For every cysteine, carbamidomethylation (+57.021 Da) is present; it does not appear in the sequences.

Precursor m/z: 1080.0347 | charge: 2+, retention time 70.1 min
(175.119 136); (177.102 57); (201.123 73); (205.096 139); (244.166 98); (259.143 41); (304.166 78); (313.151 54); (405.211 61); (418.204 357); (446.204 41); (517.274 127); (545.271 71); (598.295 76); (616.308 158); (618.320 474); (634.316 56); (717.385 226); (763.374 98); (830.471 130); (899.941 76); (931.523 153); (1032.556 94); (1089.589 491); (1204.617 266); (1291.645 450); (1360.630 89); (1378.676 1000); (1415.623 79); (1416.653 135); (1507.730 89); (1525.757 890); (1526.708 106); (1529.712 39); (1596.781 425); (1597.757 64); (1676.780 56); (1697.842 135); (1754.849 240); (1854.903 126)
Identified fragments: 175.119 y1 | 177.102 a2 | 201.123 int(VT) | 205.096 b2 | 304.166 b3 | 405.211 b4 | 418.204 y4 | 517.274 y5 | 545.271 b6-H2O | 616.308 b7-H2O | 618.320 y6 | 634.316 b7 | 717.385 y7 | 763.374 y15^2+ | 830.471 y8 | 931.523 y9 | 1032.556 y10 | 1089.589 y11 | 1204.617 y12 | 1291.645 y13 | 1378.676 y14 | 1507.730 y15-H2O | 1525.757 y15 | 1596.781 y16 | 1697.842 y17 | 1754.849 y18
Proposed peptide: GFVTGTAFSSDGTTLVTVGADR, 0.99
Precursor mass error: +0.3 ppm
Share of listed intensity explained: 86%
Backbone bonds with an ion: 18 of 21
Protein match: Anaphase-promoting complex subunit 4-like WD40 domain-containing protein (SMACR_06119, A0A8S8ZWC2)
Residues: 189-210

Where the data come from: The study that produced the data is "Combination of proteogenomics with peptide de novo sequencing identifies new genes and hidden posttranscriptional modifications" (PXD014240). Source organism: Sordaria macrospora. Conditions of this sample: strain: R19027 (wild type); genotype: wild type; genome: PRJNA391581; material: mycelium; time: 7 days; medium: BMM liquid medium; method: trypsin digestion, pH 8. Enzymatic digestion was performed using trypsin.